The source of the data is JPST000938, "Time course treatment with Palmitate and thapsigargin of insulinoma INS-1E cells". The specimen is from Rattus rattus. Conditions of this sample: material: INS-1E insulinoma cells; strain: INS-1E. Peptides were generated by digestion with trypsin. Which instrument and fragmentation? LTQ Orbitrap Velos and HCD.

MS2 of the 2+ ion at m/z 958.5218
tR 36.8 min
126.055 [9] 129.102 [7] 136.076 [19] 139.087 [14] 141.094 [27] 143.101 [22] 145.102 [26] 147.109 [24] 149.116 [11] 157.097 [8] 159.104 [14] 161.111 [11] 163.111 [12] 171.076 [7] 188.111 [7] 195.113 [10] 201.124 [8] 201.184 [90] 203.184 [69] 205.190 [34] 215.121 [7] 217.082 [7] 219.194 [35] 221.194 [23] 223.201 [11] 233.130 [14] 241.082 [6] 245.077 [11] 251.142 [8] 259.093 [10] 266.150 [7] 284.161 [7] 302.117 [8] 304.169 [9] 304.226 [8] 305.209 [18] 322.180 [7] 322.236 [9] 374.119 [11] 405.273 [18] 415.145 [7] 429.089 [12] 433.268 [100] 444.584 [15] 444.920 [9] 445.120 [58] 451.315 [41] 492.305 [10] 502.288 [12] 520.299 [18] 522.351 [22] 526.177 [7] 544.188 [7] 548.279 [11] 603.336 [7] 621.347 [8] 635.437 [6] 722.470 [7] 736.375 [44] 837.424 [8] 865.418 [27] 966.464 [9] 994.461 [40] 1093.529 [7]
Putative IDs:
- [+304.2054]-QSTDEEVTSLAK[+304.2054]	almost certain
Molecular formula: C67[13C]14H138N20[15N]2O30; Monoisotopic mass: 1915.0360 Da; Error: -3.6 ppm; Explained intensity: 36%; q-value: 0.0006; From protein: Transcription elongation factor A protein 1 (Tcea1, Q4KLL0); Protein positions: 56-67; Measured neutral mass: 1915.029 Da; Order taken from the database: none
Marked peaks:
433.268  b1
736.375  b4
451.315  y1
994.461  b6
865.418  b5
522.351  y2
520.299  b2
405.273  a1
305.209  intact tag
502.288  b2-H2O
374.119  int(DEE)
492.305  a2
966.464  a6
621.347  b3
837.424  a5
603.336  b3-H2O
1093.529  b7
722.470  y4
635.437  y3